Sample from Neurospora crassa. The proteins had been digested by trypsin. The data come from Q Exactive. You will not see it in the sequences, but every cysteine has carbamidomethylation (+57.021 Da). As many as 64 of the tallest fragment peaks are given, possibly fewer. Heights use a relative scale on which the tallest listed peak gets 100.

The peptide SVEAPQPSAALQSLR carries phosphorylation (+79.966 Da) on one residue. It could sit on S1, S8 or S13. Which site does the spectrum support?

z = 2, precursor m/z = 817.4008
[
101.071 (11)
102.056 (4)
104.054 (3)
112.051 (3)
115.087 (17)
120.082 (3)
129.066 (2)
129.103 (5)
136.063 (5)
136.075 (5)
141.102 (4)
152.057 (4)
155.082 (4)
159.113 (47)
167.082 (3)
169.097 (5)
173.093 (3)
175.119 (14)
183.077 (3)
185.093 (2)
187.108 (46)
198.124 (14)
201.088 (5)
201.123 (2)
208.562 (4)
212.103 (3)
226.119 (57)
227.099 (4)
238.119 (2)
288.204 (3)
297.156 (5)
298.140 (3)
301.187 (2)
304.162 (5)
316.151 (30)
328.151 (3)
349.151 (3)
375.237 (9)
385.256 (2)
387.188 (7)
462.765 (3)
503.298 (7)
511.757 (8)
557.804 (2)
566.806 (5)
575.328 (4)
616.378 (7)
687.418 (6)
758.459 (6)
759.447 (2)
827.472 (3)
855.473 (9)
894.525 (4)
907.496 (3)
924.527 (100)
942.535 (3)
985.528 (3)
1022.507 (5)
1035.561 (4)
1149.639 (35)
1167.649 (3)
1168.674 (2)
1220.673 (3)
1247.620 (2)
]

Looking at y3 at 375.237, y4 at 503.298 and y5 at 616.378, the match is with S8, not with S13. The ion evidence from b2 at 187.108, b3 at 316.151 and y9++ at 511.757 matches a modified S8 and not a modification on S1. Localized to S8: SVEAPQPS[+79.9663]AALQSLR.

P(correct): 0.99
Annotated peaks:
175.119  y1 +R
288.204  y2 +L
375.237  y3 +S
503.298  y4 +Q
616.378  y5 +L
687.418  y6 +A
758.459  y7 +A
1022.507  y9 +PS[+79.9663]
511.757  y9++
1247.620  y11 +PQ
187.108  b2 +SV
316.151  b3 +E
387.188  b4 +A
827.472  y8-H3PO4
924.527  y9-H3PO4
462.765  y9-H3PO4++
1149.639  y11-H3PO4
575.328  y11-H3PO4++
1220.673  y12-H3PO4
169.097  b2-H2O
298.140  b3-H2O
159.113  a2
173.093  int EA-CO
183.077  int EA-H2O
198.124  int PQ-CO
201.088  int EA
201.123  int SL
226.119  int PQ
297.156  int APQ
101.071  Imm-Q
102.056  Imm-E